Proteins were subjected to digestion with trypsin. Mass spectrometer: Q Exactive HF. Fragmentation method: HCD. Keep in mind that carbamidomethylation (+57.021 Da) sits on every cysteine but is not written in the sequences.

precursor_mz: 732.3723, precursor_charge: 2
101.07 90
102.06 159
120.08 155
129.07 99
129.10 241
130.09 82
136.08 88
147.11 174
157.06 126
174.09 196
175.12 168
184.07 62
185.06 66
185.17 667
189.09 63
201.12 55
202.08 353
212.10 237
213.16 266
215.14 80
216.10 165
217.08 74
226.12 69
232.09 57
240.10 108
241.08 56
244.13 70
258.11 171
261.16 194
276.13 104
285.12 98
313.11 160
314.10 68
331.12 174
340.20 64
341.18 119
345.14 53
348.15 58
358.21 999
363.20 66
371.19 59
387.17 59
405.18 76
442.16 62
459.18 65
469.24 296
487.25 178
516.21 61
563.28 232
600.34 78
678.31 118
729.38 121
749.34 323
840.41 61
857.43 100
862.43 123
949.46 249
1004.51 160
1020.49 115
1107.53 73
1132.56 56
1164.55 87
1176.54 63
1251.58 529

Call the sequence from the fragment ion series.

A neutral mass of 1462.730 Da follows from the precursor at m/z 732.3723 with charge 2+.

y ladder (C-terminus first), start = water + proton (19.018):
y1 175.12: +156.10 = R
y3 363.20: +188.08 = possibly G + M, or S + T (order not shown)
y5 563.28: +200.08 = possibly A + E (order not shown)
y6 678.31: +115.03 = D
y7 749.34: +71.03 = A
y8 862.43: +113.09 = L/I
y9 949.46: +87.03 = S
y10 1020.49: +71.03 = A
y11 1107.53: +87.04 = S
y12 1164.55: +57.02 = G
y13 1251.58: +87.03 = S
Subtracting the last y ion from MH+: 212.16 = possibly L/I + V (order not shown)

What the steps support is [212.16]SGSASLAD[200.08][188.08]R; they leave the rest open. Leu and Ile weigh the same, so both are written L.

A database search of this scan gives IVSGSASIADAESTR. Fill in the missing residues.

The gap of 212.16 is IV, calculated 212.152.
The gap of 200.08 is AE, calculated 200.080.
The gap of 188.08 is ST, calculated 188.080.
Calculated mass 1462.726 Da; observed 1462.730 Da.

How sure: 99%
Fragment annotation: 175.12 = y1; 363.20 = y3; 563.28 = y5; 678.31 = y6; 749.34 = y7; 862.43 = y8; 949.46 = y9; 1020.49 = y10; 1107.53 = y11; 1164.55 = y12; 1251.58 = y13; 213.16 = b2; 185.17 = a2; 216.10 = int(GSA); 226.12 = int(VSG-H2O); 232.09 = int(SGS); 244.13 = int(VSG); 258.11 = int(ADA); 371.19 = int(IADA); 102.06 = imm(E)
Probably mixed in: NSEQFQEIEPNK (2+), giving 147.11 = y1; 202.08 = b2; 261.16 = y2; 331.12 = b3; 358.21 = y3; 459.18 = b4; 487.25 = y4; 600.34 = y5; 729.38 = y6; 857.43 = y7; 1004.51 = y8